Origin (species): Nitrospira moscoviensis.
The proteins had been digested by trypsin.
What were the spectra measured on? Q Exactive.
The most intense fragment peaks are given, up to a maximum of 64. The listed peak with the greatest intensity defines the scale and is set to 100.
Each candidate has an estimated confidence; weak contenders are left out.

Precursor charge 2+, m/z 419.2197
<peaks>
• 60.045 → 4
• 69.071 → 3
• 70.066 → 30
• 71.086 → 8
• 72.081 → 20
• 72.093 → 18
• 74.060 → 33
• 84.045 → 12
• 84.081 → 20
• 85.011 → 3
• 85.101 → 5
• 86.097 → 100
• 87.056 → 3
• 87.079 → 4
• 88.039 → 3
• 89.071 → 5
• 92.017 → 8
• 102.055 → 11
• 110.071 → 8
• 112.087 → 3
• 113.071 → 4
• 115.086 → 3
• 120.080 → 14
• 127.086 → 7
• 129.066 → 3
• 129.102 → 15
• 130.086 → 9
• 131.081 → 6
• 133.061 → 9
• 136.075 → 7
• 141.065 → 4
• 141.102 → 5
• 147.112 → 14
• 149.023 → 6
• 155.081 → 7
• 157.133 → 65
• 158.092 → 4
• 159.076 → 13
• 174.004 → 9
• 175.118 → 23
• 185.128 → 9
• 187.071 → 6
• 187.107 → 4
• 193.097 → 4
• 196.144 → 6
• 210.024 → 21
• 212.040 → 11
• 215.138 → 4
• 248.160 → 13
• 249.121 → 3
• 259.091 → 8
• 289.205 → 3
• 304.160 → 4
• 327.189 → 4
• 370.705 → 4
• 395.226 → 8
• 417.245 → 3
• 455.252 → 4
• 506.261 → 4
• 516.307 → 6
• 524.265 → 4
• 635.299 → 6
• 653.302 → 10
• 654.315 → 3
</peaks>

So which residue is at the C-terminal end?
Lysine, i.e. K.

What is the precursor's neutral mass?
The expression (m/z − 1.00728) × 2 evaluates to 836.425 Da.

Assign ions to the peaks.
{"immonium T": 74.060, "immonium E-H2O": 84.045, "immonium K-NH3": 84.081, "immonium L/I": 86.097, "immonium E": 102.055, "immonium F": 120.080, "y1-H2O": 129.102, "y1-NH3": 130.086, "y1": 147.112, "a2": 157.133, "b2": 185.128, "y2": 248.160, "y3": 395.226, "y4-H2O": 506.261, "y4": 524.265, "y5-H2O": 635.299, "y5": 653.302}

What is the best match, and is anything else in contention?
{"AIEEFTK": 0.99}

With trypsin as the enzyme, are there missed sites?
Zero missed sites.

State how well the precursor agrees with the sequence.
By calculation the m/z is 419.2213, which means an error of -3.7 ppm.